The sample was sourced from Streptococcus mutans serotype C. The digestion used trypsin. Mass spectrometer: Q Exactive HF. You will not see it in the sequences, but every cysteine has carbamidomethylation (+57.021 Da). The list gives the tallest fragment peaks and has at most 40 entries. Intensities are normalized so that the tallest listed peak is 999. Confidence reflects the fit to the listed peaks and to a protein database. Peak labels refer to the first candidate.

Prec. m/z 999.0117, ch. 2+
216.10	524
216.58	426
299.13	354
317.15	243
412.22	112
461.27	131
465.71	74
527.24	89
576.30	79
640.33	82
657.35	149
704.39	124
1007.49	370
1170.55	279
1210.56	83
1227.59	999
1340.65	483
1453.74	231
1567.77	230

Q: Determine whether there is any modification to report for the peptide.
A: No modification to report.

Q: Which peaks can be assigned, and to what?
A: y11 = 1227.59, b2 = 216.10, y12 = 1340.65, y9 = 1007.49, b3-H2O = 299.13, y10 = 1170.55, b3 = 317.15, y13 = 1453.74, y14 = 1567.77, b6 = 657.35, y4 = 461.27, y6 = 704.39, b4-H2O = 412.22, b5-NH3 = 527.24, y11-NH3 = 1210.56, b6-NH3 = 640.33, y5 = 576.30

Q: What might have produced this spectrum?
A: SQTLNLLGYSTDKDTNVK (prob. 0.99)

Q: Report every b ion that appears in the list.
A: b2, b3 and b6.